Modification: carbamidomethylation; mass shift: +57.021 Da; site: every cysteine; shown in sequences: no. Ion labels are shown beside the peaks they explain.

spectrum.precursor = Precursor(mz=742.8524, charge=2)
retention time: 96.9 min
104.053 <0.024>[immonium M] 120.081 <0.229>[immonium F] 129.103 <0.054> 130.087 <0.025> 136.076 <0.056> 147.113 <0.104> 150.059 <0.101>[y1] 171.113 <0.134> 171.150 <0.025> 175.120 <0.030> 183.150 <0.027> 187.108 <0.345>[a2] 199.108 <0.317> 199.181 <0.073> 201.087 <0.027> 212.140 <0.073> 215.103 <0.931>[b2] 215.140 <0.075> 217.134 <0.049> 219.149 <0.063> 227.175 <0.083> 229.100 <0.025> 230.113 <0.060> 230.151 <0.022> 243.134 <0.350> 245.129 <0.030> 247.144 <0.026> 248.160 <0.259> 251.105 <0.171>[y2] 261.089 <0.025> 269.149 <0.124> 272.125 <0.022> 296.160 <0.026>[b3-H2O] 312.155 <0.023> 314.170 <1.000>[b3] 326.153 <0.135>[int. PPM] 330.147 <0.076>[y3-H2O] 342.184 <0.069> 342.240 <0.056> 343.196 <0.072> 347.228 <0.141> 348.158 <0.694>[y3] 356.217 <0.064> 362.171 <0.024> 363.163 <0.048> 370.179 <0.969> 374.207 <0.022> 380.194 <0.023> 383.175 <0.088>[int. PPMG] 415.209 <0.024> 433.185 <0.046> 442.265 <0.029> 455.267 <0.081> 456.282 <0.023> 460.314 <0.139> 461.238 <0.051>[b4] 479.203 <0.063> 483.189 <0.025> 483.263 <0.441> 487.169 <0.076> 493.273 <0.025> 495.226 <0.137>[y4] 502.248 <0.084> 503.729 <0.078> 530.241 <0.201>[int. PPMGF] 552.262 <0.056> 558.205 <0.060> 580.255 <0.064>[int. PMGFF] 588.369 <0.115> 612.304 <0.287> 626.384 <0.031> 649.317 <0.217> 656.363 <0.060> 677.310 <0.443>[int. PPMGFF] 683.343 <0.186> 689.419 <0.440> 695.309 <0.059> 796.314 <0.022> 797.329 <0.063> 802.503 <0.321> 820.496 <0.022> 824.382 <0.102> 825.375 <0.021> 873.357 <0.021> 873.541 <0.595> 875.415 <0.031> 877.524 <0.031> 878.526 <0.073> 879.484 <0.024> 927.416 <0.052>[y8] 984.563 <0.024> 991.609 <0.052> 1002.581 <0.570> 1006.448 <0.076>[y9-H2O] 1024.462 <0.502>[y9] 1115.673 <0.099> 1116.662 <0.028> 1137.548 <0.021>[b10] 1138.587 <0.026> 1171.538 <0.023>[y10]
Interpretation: DVVFPPMGFFPTM
Chance of being right: 99%
PTMs: none
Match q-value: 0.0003
Protein match: Uncharacterized protein (PSYICH_LOCUS10273, A0A9P0GI97)
Protein's organism: Psylliodes chrysocephalus
Residues the ladder does not order: D1-V2, P6-F9

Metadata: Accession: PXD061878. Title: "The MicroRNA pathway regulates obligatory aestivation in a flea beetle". The sample under study is from Psylliodes chrysocephalus. Sample details: material: whole body, adult females (pool of 4). Proteins were cut into peptides with trypsin. Precursors were fragmented using HCD; instrument: Q Exactive.